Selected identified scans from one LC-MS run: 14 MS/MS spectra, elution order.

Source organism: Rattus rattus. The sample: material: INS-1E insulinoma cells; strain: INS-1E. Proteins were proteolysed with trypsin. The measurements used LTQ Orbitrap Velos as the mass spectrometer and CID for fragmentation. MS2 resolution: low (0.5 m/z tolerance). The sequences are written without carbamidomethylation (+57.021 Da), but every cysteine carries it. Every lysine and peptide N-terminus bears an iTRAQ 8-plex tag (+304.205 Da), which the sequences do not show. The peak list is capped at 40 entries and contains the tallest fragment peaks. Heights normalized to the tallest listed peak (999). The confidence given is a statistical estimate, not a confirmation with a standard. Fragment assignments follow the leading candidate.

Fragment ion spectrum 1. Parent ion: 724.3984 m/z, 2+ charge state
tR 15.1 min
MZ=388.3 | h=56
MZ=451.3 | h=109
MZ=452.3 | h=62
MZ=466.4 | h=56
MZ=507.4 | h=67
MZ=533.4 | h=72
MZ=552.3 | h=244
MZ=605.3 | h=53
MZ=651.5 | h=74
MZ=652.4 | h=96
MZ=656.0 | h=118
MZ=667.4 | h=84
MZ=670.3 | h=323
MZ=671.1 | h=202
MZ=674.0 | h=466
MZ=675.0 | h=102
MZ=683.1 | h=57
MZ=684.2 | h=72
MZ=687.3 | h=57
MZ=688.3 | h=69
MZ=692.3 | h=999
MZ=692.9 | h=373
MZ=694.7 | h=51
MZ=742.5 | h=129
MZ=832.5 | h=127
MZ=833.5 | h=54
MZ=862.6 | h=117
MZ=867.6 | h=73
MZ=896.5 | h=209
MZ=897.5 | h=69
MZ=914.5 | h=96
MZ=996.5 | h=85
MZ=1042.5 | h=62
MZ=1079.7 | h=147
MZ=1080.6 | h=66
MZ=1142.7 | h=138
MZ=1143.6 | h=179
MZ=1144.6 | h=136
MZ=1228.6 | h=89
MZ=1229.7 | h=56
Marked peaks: {"451.3": "y1", "452.3": "b1", "552.3": "y2", "667.4": "y3", "867.6": "y5", "896.5": "b5", "897.5": "b5 isotope", "996.5": "y6"}
Possible peptides:
1) M(ox)ESIDTK (confidence 0.90)
Modifications: oxidation on M1

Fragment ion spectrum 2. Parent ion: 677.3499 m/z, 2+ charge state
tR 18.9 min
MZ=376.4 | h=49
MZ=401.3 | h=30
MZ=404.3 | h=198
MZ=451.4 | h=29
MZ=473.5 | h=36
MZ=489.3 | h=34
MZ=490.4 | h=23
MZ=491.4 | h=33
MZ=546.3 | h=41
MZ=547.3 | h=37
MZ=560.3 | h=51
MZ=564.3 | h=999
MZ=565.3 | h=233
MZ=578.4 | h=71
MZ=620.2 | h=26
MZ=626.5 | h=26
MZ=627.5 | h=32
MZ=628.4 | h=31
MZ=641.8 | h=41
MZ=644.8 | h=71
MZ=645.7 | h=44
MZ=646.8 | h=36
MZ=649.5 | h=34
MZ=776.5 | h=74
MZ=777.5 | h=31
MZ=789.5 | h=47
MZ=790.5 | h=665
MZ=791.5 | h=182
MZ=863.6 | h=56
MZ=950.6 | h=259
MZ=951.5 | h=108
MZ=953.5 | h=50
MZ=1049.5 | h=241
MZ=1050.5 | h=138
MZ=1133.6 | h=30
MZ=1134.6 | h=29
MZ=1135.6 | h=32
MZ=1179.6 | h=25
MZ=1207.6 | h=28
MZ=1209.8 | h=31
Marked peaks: {"376.4": "a1", "401.3": "y3", "404.3": "b1", "473.5": "b2-18", "491.4": "b2", "546.3": "y4-18", "560.3": "b3-18", "564.3": "y4", "565.3": "y4 isotope", "578.4": "b3", "776.5": "y6", "777.5": "y6 isotope", "790.5": "b5", "791.5": "b5 isotope", "863.6": "y7", "950.6": "y8", "951.5": "y8 isotope", "953.5": "b6", "1179.6": "b8"}
Possible peptides:
1) VSSPDYPER (confidence 0.99)
Modifications: only the fixed ones

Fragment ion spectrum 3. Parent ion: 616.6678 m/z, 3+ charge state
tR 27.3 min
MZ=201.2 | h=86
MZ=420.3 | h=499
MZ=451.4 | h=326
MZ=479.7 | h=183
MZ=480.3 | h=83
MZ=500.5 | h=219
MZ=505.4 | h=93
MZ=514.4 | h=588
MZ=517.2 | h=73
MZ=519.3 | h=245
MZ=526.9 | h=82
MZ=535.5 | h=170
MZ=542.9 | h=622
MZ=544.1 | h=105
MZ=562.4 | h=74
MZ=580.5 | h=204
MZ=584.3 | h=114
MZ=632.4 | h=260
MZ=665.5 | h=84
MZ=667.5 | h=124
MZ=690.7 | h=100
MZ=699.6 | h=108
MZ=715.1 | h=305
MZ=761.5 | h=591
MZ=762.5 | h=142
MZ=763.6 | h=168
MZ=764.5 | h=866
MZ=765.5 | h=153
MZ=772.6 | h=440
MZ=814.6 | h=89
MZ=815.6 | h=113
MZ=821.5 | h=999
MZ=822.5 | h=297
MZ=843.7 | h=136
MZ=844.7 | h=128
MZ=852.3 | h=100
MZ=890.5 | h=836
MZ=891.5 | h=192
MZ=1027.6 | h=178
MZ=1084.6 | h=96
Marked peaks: {"420.3": "b1", "451.4": "y1", "479.7": "y6^2", "505.4": "b6-18^2", "514.4": "b6^2", "519.3": "b2", "535.5": "y7-18^2", "542.9": "b7^2", "562.4": "y2-18", "580.5": "y2", "632.4": "b3", "665.5": "y9^2", "667.5": "y3", "690.7": "b10-18^2", "699.6": "b10^2", "715.1": "y10^2", "761.5": "b4", "762.5": "b4 isotope", "764.5": "y4", "765.5": "y4 isotope", "821.5": "y5", "822.5": "y5 isotope", "890.5": "b5", "891.5": "b5 isotope", "1027.6": "b6", "1084.6": "b7"}
Possible peptides:
1) DVIEEHGPSEK (confidence 0.99)
Modifications: only the fixed ones

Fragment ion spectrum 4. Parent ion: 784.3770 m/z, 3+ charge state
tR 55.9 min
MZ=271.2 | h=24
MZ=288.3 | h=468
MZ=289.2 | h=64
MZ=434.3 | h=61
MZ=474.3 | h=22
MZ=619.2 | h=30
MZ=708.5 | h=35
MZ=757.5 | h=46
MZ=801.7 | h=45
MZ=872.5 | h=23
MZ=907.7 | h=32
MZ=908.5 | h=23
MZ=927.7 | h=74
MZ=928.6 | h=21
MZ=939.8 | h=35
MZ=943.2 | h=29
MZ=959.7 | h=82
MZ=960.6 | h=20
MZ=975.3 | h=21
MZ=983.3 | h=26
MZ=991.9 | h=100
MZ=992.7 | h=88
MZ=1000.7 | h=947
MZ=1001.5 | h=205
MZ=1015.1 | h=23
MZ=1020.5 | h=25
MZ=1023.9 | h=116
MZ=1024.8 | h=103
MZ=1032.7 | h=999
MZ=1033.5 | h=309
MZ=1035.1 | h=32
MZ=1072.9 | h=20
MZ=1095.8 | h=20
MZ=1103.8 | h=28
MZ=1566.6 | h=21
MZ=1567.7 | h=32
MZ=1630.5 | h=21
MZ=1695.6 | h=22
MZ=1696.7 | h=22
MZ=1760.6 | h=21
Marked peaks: {"271.2": "y2-17", "288.3": "y2", "434.3": "b1", "474.3": "y4", "619.2": "b3", "708.5": "b10^2", "801.7": "b12^2", "939.8": "b14^2", "959.7": "y17^2", "975.3": "b15^2", "1023.9": "b16-18^2 or b16-17^2", "1032.7": "b16^2"}
Possible peptides:
1) EGQGYSFVSRGEM(ox)EADIR (confidence 0.90)
Modifications: oxidation on M13

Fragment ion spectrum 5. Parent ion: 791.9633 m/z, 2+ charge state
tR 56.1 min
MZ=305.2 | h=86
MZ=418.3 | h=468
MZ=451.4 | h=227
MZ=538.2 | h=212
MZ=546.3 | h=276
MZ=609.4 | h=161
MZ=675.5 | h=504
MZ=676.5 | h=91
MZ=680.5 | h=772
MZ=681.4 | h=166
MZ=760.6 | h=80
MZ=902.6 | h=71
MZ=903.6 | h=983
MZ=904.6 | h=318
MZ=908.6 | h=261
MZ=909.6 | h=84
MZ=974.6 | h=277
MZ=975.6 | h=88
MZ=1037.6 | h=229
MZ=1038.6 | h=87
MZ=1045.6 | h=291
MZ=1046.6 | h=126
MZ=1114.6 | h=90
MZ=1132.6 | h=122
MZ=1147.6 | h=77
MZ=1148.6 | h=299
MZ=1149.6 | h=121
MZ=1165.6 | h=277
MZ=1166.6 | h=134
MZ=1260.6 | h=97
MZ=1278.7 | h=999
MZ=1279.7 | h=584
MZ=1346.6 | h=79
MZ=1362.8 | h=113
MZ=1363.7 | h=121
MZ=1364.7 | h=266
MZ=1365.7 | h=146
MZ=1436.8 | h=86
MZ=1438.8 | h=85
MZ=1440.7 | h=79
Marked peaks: {"418.3": "b1", "451.4": "y1", "546.3": "b2", "609.4": "y3", "675.5": "b3", "676.5": "b3 isotope", "680.5": "y4", "681.4": "y4 isotope", "760.6": "a4", "903.6": "b5", "904.6": "b5 isotope", "908.6": "y6", "909.6": "y6 isotope", "974.6": "b6", "975.6": "b6 isotope", "1037.6": "y7", "1038.6": "y7 isotope", "1045.6": "b7", "1046.6": "b7 isotope", "1114.6": "b8-18", "1132.6": "b8", "1147.6": "y8-18", "1148.6": "y8-17", "1149.6": "y8-17 isotope", "1165.6": "y8", "1166.6": "y8 isotope"}
Possible peptides:
1) LQELDAASK (confidence 0.99)
Modifications: only the fixed ones

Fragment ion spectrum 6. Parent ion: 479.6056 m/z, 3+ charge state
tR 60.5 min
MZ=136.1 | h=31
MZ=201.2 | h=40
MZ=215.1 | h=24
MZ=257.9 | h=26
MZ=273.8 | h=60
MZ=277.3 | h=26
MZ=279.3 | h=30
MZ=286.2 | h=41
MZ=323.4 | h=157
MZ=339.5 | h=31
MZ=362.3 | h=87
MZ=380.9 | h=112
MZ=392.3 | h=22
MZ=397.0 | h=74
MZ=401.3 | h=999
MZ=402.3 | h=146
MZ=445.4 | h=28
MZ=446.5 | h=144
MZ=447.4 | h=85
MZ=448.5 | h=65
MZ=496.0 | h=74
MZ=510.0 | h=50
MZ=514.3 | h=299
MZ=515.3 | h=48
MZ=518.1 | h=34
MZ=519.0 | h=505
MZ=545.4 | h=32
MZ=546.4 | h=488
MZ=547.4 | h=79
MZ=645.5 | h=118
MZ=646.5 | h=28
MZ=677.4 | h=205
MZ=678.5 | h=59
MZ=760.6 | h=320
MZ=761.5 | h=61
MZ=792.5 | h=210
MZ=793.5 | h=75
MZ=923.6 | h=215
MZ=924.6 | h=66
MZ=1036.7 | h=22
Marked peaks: {"136.1": "imm Y", "201.2": "y3^2", "257.9": "y4^2", "286.2": "y2-18", "323.4": "b4^2", "339.5": "y5^2", "362.3": "b1", "380.9": "b5^2", "397.0": "y6^2", "401.3": "y3", "402.3": "y3 isotope", "446.5": "y7^2", "510.0": "b7-18^2", "514.3": "y4", "515.3": "y4 isotope", "519.0": "b7^2", "546.4": "b3", "547.4": "b3 isotope", "645.5": "b4", "646.5": "b4 isotope", "677.4": "y5", "678.5": "y5 isotope", "760.6": "b5", "761.5": "b5 isotope", "792.5": "y6", "793.5": "y6 isotope", "923.6": "b6", "924.6": "b6 isotope", "1036.7": "b7"}
Possible peptides:
1) GIAVDYLPER (confidence 0.99)
Modifications: only the fixed ones

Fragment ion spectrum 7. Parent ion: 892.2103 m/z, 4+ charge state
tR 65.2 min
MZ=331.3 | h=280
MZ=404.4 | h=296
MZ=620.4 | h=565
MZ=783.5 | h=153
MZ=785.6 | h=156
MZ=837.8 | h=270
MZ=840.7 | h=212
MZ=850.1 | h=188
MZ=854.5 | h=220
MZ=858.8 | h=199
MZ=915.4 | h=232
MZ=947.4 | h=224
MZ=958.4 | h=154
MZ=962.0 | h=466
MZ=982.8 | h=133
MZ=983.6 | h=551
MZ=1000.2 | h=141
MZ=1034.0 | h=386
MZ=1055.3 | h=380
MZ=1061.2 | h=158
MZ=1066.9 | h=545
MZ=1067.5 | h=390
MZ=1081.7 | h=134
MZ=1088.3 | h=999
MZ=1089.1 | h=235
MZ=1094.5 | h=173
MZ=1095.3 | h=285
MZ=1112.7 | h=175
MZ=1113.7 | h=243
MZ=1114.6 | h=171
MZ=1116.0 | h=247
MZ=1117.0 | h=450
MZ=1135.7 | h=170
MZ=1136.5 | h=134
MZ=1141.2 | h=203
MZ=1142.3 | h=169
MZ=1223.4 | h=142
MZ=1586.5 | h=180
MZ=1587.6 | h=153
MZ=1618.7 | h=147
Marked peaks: {"331.3": "y2", "404.4": "b1", "620.4": "b3", "783.5": "b4", "785.6": "y7-17", "837.8": "b9^2", "854.5": "b5", "947.4": "y17^2", "958.4": "b11^2", "983.6": "b6", "1055.3": "y25^3", "1112.7": "b7", "1223.4": "b16^2", "1618.7": "b24^2"}
Possible peptides:
1) VTDYAEEKEIQSSNLETAM(ox)SVIGDRR (confidence 0.90)
Modifications: oxidation on M19

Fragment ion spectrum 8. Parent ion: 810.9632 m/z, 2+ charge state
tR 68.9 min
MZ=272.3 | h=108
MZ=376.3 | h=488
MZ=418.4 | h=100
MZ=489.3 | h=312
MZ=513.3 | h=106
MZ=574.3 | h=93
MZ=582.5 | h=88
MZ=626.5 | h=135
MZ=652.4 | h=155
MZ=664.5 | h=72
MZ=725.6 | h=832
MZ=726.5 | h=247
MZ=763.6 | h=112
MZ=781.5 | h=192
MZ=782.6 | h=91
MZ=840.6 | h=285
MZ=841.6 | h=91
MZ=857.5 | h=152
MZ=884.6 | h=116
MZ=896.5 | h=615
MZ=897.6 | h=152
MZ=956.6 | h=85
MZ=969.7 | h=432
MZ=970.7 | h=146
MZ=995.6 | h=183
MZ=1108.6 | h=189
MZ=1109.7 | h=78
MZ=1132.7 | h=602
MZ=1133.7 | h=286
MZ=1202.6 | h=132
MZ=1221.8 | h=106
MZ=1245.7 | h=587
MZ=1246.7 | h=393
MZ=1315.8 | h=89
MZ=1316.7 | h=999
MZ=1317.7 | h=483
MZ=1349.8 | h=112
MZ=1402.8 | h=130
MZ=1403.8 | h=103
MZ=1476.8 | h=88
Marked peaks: {"272.3": "y2", "376.3": "b1", "489.3": "b2", "513.3": "y4", "626.5": "y5", "652.4": "b3", "725.6": "y6", "726.5": "y6 isotope", "763.6": "b4-18", "781.5": "b4", "782.6": "b4 isotope", "840.6": "y7", "841.6": "y7 isotope", "896.5": "b5", "897.6": "b5 isotope", "969.7": "y8", "970.7": "y8 isotope", "995.6": "b6", "1108.6": "b7", "1109.7": "b7 isotope", "1132.7": "y9", "1133.7": "y9 isotope", "1221.8": "b8", "1245.7": "y10", "1246.7": "y10 isotope", "1349.8": "b9"}
Possible peptides:
1) ALYEDVILQPR (confidence 0.99)
Modifications: only the fixed ones

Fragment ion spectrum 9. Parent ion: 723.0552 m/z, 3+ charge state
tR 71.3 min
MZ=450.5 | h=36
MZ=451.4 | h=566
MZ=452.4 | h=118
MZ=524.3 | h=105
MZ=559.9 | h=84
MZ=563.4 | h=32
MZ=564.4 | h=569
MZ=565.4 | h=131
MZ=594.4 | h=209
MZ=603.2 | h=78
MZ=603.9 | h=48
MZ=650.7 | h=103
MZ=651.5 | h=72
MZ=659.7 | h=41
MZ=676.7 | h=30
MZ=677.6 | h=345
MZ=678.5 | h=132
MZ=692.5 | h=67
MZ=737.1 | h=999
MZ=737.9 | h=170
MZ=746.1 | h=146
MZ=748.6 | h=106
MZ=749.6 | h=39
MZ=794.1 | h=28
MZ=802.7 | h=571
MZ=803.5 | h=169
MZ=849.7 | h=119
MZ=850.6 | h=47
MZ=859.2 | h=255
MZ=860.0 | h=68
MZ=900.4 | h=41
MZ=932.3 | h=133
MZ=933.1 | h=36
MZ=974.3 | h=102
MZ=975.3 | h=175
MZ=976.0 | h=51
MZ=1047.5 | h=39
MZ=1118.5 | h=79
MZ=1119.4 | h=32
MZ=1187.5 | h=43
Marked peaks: {"451.4": "y1", "524.3": "b6^2", "559.9": "b7^2", "564.4": "y2", "565.4": "y2 isotope", "594.4": "b8-18^2", "603.2": "b8^2", "677.6": "y3", "678.5": "y3 isotope", "737.1": "b11-18^2", "746.1": "b11^2", "748.6": "y4", "749.6": "y4 isotope", "802.7": "b12^2", "849.7": "y5", "850.6": "y5 isotope", "859.2": "b13^2", "900.4": "b5", "1047.5": "b6", "1118.5": "b7", "1119.4": "b7 isotope", "1187.5": "b8-18"}
Possible peptides:
1) M(ox)FDGEM(ox)ASLTAILK (confidence 0.99)
Modifications: oxidation on M1 and oxidation on M6

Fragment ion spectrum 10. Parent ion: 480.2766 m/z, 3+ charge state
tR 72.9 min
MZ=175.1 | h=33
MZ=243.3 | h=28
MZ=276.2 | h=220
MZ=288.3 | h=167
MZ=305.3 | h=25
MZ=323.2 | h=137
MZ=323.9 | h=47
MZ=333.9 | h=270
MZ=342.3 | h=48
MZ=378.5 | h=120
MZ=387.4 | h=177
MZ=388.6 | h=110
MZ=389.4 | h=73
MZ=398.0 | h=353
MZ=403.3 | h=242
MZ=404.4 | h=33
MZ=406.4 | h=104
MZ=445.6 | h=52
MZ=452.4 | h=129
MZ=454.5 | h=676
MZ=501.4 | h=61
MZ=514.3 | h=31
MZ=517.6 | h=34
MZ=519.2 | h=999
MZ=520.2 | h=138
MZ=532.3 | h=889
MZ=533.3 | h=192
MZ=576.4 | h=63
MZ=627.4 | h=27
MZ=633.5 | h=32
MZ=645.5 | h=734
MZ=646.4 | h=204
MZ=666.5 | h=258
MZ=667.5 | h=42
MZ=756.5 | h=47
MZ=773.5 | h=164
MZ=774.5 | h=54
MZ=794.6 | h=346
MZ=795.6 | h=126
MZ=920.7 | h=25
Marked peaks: {"175.1": "y1", "288.3": "y2", "323.2": "y5^2", "333.9": "b3^2", "378.5": "y6-18^2 or a1", "387.4": "y6^2", "398.0": "b4^2", "403.3": "y3", "404.4": "y3 isotope", "406.4": "b1", "445.6": "b5-18^2", "454.5": "b5^2", "501.4": "b2-18", "514.3": "y4-18", "517.6": "y8^2", "519.2": "b6^2", "532.3": "y4", "533.3": "y4 isotope", "576.4": "b7^2", "627.4": "y5-18", "645.5": "y5", "646.4": "y5 isotope", "666.5": "b3", "667.5": "b3 isotope", "756.5": "y6-17", "773.5": "y6", "774.5": "y6 isotope", "794.6": "b4", "795.6": "b4 isotope", "920.7": "y7"}
Possible peptides:
1) TLFQLEDLR (confidence 0.99)
Modifications: only the fixed ones

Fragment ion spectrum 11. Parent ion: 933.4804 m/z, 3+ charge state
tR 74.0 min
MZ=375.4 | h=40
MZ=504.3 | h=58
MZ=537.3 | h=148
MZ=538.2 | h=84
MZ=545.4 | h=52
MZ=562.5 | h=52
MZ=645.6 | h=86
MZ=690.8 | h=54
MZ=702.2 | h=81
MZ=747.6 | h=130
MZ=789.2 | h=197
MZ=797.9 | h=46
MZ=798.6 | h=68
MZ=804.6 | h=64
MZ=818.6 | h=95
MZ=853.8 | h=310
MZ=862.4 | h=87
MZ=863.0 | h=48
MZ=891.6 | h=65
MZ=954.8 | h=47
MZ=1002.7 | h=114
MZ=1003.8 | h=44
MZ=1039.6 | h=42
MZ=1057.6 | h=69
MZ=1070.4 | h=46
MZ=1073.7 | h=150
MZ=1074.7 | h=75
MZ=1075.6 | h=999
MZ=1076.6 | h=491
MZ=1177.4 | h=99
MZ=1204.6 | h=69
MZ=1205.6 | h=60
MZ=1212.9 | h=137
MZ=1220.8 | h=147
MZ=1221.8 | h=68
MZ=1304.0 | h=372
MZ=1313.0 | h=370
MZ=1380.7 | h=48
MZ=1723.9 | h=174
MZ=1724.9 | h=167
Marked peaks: {"375.4": "y3", "537.3": "b9^2", "545.4": "y5", "562.5": "b3", "789.2": "b13-18^2", "797.9": "b13^2", "804.6": "y8", "818.6": "b6", "853.8": "b14-18^2", "862.4": "b14^2", "891.6": "y9", "954.8": "b16^2", "1002.7": "b8", "1003.8": "b8 isotope", "1057.6": "y11-18", "1070.4": "b19^2", "1073.7": "b9", "1074.7": "b9 isotope", "1075.6": "y11", "1076.6": "y11 isotope", "1177.4": "b21^2", "1204.6": "y12", "1205.6": "y12 isotope", "1212.9": "b22^2", "1220.8": "b10", "1221.8": "b10 isotope", "1304.0": "b24-18^2", "1313.0": "b24^2", "1380.7": "b11", "1723.9": "b14", "1724.9": "b14 isotope"}
Possible peptides:
1) VASGQALAAFCLTEPSSGSDVASIR (confidence 0.99)
Modifications: only the fixed ones

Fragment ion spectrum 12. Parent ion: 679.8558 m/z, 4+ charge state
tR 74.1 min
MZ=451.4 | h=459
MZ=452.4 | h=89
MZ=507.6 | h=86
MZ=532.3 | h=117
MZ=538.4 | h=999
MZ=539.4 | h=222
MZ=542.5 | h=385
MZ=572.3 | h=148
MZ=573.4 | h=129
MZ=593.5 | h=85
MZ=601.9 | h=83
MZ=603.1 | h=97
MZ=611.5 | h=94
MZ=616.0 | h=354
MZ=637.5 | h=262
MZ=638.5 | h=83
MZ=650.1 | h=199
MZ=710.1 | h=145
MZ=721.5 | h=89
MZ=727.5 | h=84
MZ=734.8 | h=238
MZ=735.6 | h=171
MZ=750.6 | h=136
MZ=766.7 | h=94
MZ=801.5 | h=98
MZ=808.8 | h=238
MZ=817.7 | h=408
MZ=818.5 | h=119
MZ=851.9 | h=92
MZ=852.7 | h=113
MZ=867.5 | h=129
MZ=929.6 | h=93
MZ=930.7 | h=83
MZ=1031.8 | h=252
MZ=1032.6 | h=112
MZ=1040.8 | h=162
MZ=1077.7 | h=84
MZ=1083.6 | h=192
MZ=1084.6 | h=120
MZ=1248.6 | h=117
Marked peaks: {"451.4": "y1", "452.4": "y1 isotope", "532.3": "b2", "538.4": "y2", "539.4": "y2 isotope", "542.5": "y7^2", "637.5": "y3", "638.5": "y3 isotope", "650.1": "y9^2", "710.1": "b10^2", "734.8": "y11^2", "817.7": "b12^2", "851.9": "y13^2", "867.5": "b5", "929.6": "y5", "1040.8": "b16^2", "1083.6": "y7", "1248.6": "b8"}
Possible peptides:
1) QVYDGFSFIGNTGPYEVSK (confidence 0.99)
Modifications: only the fixed ones

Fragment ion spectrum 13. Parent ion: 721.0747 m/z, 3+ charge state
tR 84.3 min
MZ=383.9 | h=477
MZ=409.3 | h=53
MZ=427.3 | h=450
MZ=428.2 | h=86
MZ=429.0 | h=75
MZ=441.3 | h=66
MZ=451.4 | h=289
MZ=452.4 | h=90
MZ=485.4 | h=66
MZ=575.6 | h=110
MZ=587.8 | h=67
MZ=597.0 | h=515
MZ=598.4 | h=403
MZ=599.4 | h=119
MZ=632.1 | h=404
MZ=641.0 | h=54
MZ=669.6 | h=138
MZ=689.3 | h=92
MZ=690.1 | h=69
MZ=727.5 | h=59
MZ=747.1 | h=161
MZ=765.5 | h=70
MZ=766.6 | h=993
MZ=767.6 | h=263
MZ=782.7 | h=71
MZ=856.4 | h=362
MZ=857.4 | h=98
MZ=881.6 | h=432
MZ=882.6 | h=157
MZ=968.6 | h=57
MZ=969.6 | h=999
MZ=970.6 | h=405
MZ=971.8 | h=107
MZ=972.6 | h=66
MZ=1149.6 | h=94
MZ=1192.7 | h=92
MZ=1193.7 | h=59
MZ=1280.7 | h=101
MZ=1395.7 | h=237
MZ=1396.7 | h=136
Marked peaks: {"383.9": "y4^2", "441.3": "y5^2", "451.4": "y1", "485.4": "b5^2", "575.6": "b7-18^2", "597.0": "y8^2", "598.4": "y2", "632.1": "b8-18^2", "641.0": "b8^2", "669.6": "y3", "689.3": "b9-18^2", "727.5": "b3", "747.1": "b10^2", "766.6": "y4", "767.6": "y4 isotope", "782.7": "b11^2", "856.4": "b4 or b12^2", "881.6": "y5", "882.6": "y5 isotope", "969.6": "b5", "970.6": "b5 isotope", "1149.6": "b7-18", "1192.7": "y8", "1193.7": "y8 isotope", "1280.7": "b8", "1395.7": "b9", "1396.7": "b9 isotope"}
Possible peptides:
1) FFQELPTLDPAFK (confidence 0.99)
Modifications: only the fixed ones

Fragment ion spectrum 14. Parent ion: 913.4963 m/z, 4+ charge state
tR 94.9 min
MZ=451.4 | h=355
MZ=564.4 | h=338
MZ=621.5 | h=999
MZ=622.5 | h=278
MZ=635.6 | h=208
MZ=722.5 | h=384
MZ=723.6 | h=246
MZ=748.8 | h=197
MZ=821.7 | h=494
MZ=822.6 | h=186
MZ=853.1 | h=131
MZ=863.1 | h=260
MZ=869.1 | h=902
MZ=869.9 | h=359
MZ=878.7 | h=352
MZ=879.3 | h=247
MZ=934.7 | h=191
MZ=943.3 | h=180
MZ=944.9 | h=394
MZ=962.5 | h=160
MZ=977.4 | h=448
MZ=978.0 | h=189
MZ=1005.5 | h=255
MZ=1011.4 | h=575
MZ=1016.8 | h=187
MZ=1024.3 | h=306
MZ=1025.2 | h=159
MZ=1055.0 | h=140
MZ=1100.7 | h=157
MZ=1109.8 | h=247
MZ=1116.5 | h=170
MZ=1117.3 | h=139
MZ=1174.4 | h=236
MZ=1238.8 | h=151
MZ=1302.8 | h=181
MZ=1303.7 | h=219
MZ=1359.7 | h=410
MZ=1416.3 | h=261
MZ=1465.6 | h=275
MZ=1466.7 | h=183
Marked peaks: {"451.4": "y1", "564.4": "y2", "621.5": "y3", "622.5": "y3 isotope", "635.6": "b9^2", "722.5": "y4", "748.8": "b11^2", "821.7": "y5", "822.6": "y5 isotope", "878.7": "b13^2", "934.7": "y6", "943.3": "b14^2", "1005.5": "y15^2", "1016.8": "b15^2", "1100.7": "b17-18^2", "1109.8": "b17^2", "1174.4": "b18^2", "1302.8": "b20^2", "1359.7": "b21^2", "1465.6": "b23^2"}
Possible peptides:
1) QFAPIHAEAPEFIEM(ox)SVEQEILVTGIK (confidence 0.99)
Modifications: oxidation on M15